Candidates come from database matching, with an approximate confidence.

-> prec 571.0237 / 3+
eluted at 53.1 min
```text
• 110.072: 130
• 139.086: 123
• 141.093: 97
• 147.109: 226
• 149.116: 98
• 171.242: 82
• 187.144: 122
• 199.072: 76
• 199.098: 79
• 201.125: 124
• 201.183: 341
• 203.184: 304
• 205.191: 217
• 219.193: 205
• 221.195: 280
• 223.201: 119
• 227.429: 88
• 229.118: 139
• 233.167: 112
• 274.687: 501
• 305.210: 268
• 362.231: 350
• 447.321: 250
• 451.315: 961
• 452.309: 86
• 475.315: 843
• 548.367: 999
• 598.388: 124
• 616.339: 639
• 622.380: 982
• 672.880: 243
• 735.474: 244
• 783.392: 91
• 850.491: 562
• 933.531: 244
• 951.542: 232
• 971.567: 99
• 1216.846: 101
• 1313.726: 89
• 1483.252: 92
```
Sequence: [+304.2054]-GIFLDTIVPK[+304.2054], confident, 99%
Modified residues: an iTRAQ 8-plex tag on the N-terminus and an iTRAQ 8-plex tag on K10
Formula: C67[13C]14H135N17[15N]2O20
Precursor mass error: -2.8 ppm
Intensity explained: 58%
Bond coverage: 7 of 9
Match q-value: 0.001
Order not fixed by the main ion series: L4-D5, I7-V8
Marked peaks:
mz,ion
548.367,y2
622.380,b3
451.315,y1
475.315,b2
850.491,b5
274.687,y2++
362.231,b1
305.210,tag ion
447.321,a2
933.531,b6-H2O
951.542,b6
229.118,int. LD

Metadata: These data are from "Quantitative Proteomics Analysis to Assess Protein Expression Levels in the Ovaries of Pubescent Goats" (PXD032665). The sample was taken from Capra hircus. Experimental condition: strain: Anhui white goat; material: ovary; itraq mix: prepubertal and pubertal ovaries. Protein cleavage by trypsin. The measurements were made on Q Exactive HF.